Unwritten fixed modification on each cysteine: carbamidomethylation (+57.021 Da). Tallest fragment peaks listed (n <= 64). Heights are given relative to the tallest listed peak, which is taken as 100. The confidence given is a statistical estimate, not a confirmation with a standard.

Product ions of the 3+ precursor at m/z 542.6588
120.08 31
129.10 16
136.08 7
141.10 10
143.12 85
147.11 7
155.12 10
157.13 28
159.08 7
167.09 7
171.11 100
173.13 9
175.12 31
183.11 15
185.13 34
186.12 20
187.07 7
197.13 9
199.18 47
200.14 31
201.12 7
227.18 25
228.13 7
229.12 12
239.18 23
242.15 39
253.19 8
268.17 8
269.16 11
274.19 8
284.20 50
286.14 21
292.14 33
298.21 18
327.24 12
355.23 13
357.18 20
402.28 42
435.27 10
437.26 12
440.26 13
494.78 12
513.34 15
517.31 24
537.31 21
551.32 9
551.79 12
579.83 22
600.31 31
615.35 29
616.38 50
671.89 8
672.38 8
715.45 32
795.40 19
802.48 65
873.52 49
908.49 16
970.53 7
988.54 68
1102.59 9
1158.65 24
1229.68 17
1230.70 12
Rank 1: VALLAGLDASVVDKVR
Chance of being right: 0.99
Precursor error: +2.1 ppm; Share of listed intensity explained: 71%; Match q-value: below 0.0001; Observed mass: 1624.955 Da
What each peak is: y1 at 175.12 | y2 at 274.19 | y3 at 402.28 | y4 at 517.31 | y5 at 616.38 | y6 at 715.45 | y7 at 802.48 | y8 at 873.52 | y8^2 at 437.26 | y9 at 988.54 | y9^2 at 494.78 | y10^2 at 551.32 | y11 at 1158.65 | y11^2 at 579.83 | y12 at 1229.68 | y12^2 at 615.35 | y13^2 at 671.89 | b2 at 171.11 | b3 at 284.20 | y9-H2O at 970.53 | a2 at 143.12 | int AL-CO at 157.13 | int AS at 159.08 | int AL at 185.13 | int DA at 187.07 | int LL-CO at 199.18 | int LD-CO at 201.12 | int LL at 227.18 | int LD at 229.12 | int LAG at 242.15 | int GLD at 286.14 | int ALL at 298.21 | int LLAG at 355.23 | int AGLD at 357.18 | y13^2 iso1 at 672.38

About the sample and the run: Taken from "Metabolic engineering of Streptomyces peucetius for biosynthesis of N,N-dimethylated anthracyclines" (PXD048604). Sample: Streptomyces peucetius subsp. caesius. The digest was prepared with trypsin. Spectra were acquired by HCD fragmentation; the instrument was Q Exactive HF.